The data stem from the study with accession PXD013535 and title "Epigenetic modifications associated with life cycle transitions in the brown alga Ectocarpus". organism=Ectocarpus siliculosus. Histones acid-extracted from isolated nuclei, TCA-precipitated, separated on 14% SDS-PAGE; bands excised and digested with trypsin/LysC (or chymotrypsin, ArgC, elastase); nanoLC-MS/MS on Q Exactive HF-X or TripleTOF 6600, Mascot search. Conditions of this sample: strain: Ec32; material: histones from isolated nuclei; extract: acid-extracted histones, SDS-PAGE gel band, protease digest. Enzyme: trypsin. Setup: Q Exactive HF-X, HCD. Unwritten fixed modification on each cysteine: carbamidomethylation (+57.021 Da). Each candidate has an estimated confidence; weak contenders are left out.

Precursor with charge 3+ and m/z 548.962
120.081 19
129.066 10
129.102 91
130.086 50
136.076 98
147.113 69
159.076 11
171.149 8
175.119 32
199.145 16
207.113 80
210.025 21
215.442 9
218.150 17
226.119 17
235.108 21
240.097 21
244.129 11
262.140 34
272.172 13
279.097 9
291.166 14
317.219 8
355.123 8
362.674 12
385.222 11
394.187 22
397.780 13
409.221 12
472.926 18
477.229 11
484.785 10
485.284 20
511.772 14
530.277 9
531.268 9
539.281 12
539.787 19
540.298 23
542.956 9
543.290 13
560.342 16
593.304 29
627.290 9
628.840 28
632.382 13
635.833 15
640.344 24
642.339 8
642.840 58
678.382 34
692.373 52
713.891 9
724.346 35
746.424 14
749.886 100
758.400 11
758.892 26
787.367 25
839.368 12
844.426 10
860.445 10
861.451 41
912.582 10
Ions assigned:
  129.102 y1-H2O
  130.086 y1-NH3
  136.076 Y immonium
  147.113 y1
  244.129 y2-H2O
  262.140 y2
  385.222 b3
  472.926 y12^3
  511.772 b9^2
  530.277 y9-NH3^2
  542.956 p-H2O^3
  543.290 p-NH3^3
  593.304 b10^2
  640.344 b6
  642.840 b11^2
  692.373 b12^2
  749.886 b13^2
Matches:
1. IDRPSARPEYVVDK 99%
Modified residues: none; Chemical formula: C72H117N21O23; Theoretical neutral mass: 1643.8631 Da; Protein: PBipA, plastid GTPase BipA/TypA (PBipA, D7FV09); Protein's organism: Ectocarpus siliculosus; Residues the ladder does not order: I1-D2, P4-A6, R7-E9